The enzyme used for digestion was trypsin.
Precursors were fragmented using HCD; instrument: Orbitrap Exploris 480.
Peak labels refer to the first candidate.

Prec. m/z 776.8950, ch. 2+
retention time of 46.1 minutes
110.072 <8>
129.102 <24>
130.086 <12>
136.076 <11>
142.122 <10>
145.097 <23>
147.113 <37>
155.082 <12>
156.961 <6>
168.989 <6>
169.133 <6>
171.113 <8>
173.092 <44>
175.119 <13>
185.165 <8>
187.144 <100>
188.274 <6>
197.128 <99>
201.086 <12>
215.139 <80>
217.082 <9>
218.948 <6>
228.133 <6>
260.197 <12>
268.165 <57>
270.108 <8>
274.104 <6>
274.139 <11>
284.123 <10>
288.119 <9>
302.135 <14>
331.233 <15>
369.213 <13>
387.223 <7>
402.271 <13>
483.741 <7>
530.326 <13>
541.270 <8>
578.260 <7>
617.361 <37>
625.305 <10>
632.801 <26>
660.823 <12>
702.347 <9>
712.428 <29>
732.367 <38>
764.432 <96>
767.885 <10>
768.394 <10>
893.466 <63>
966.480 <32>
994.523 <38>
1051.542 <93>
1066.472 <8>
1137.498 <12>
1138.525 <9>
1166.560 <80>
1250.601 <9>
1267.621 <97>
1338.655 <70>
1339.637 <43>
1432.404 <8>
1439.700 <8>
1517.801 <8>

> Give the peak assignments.
y(1) +K (147.113), y(2) +L (260.197), y(3) +A (331.233), y(4) +A (402.271), y(5) +Q (530.326), y(6) +S (617.361), y(7) +F (764.432), y(8) +E (893.466), y(9) +T (994.523), y(10) +G (1051.542), y(11) +D (1166.560), y(12) +T (1267.621), y(13) +A (1338.655), y(14) +T (1439.700), b(2) +LT (215.139), b(4) +AT (387.223), y(1)-H2O (129.102), y(1)-NH3 (130.086), y(12)-NH3 (1250.601), y(12)-H2O(2+) (625.305), y(13)-H2O(2+) (660.823), b(2)-H2O (197.128), b(3)-H2O (268.165), b(4)-H2O (369.213), b(6)-H2O (541.270), a(2) (187.144), parent-H2O(2+) (767.885), parent-NH3(2+) (768.394), int(TA-CO) (145.097), int(TA-H2O) (155.082), int(TA) (173.092), int(TD) (217.082), int(ATD-H2O) (270.108), int(TDG) (274.104), int(TAT) (274.139), int(ATD) (288.119)

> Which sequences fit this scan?
LTATDGTEFSQAALK
Confidence in the match: very high, 99%
Competing matches: none close

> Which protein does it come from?
Electron transport protein SCO1/SenC (Pden_4443, A1BAG3), residues 60 to 74.